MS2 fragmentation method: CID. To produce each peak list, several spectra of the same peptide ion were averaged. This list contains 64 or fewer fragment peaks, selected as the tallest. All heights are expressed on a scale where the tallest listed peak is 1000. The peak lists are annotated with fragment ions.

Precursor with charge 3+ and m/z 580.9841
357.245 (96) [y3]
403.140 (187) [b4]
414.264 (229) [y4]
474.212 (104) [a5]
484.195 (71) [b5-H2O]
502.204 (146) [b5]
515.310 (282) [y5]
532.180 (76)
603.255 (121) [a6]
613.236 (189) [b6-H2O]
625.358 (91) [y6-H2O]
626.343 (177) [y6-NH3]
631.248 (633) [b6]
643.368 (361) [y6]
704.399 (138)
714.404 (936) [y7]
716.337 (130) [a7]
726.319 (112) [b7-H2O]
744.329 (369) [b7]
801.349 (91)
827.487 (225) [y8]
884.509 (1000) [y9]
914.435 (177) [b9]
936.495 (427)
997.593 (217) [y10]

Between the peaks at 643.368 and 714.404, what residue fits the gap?
With a residue mass of 71.037, alanine (A) matches the gap of 71.036.

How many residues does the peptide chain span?
The peptide has 17 residues.

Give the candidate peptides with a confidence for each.
  TGEDVEILGLAQTGPLK | 0.99